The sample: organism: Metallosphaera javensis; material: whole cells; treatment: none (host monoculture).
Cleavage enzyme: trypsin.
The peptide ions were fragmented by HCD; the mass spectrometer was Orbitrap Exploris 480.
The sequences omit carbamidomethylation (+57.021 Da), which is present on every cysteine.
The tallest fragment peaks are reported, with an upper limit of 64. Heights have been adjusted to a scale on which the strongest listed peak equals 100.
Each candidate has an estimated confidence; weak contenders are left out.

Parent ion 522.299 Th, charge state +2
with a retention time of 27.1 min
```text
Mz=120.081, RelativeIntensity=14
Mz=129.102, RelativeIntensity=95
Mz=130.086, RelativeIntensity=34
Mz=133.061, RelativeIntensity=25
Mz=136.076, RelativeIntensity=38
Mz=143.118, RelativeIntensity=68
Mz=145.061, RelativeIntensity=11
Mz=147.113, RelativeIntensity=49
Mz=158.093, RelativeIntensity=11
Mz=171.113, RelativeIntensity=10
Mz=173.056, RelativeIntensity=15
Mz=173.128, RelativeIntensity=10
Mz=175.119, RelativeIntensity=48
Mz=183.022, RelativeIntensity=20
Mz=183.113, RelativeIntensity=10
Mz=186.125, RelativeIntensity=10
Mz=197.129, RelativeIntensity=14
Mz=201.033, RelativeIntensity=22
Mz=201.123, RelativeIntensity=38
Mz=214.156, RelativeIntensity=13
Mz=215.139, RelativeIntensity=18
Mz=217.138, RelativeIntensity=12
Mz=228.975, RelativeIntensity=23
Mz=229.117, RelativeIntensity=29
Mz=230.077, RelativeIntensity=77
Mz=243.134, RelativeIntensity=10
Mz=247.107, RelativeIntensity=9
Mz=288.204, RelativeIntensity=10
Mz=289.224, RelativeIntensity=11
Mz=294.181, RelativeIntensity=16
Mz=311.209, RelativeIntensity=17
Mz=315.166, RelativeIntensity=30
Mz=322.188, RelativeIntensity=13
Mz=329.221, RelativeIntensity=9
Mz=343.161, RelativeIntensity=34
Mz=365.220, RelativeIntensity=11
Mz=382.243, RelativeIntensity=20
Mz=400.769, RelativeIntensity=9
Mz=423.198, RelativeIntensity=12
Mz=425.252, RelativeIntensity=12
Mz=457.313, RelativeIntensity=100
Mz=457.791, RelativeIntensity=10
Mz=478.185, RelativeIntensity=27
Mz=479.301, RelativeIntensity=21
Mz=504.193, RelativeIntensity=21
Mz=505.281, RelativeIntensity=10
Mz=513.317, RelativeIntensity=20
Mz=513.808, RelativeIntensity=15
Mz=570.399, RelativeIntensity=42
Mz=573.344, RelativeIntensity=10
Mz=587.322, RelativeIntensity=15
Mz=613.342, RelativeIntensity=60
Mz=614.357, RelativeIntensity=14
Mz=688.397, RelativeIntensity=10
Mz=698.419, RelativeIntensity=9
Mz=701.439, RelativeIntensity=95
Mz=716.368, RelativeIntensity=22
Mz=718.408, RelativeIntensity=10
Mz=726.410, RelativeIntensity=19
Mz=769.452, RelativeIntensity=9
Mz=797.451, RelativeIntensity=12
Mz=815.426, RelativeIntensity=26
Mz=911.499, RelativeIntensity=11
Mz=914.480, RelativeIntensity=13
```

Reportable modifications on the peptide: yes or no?
Yes. Mods: methylation on K9.

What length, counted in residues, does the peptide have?
It has 10 residues.

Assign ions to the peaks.
457.31 y4 | 129.10 y1-H2O | 701.44 y6 | 230.08 b3 | 147.11 y1 | 570.40 y5 | 343.16 b4 | 130.09 y1-NH3 | 315.17 a4 | 311.21 internal PAK[+14.0157] | 173.06 b2 | 145.06 a2 | 289.22 y2

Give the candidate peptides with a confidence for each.
DGGIMLPAK[+14.0157]K
ID confidence: 90%

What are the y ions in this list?
y1, y2, y4, y5 and y6.